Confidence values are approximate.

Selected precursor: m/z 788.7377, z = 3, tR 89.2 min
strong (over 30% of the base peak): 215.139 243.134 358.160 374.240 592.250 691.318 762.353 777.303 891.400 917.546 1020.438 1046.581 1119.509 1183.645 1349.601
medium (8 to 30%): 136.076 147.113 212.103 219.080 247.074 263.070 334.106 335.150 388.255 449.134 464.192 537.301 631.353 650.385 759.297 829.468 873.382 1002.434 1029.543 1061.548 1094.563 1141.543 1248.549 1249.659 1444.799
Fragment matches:
136.08: Imm-Y
147.11: y1
215.14: a2
219.08: internal-AM(+15.99)
243.13: b2
247.07: internal-DM
358.16: b3
374.24: y3
537.30: y4
650.39: y5
829.47: y14^2
917.55: y8
1029.54: y18-CH4SO^2
1046.58: y9
1061.55: y18^2
1183.65: y10
Interpretation: IEDMAM(+15.99)LTFLHEPAVLYNLK - more likely than not; else IEDM(+15.99)AMLTFLHEPAVLYNLK - less likely
Measured neutral mass: 2363.191 Da
Looks chimeric with: M(+15.99)DADLSQLQTEVEEAVQEC(+57.02)R/3 at m/z 789.69, with b2 263.07, b3 334.11, y2 335.15, b4 449.13, y3 464.19, y4 592.25, y5 691.32, y6 762.35, b7 777.30, y7 891.40, y8 1020.44, y9 1119.51, y10 1248.55, y11 1349.60

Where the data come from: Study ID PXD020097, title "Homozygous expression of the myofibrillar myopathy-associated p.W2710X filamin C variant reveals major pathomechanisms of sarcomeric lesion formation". The specimen is from Mus musculus. The sample: material: soleus muscle fiber sarcoplasm, laser-microdissected; extract: tryptic digest. Cleavage enzyme: trypsin. MS/MS acquired on Q Exactive.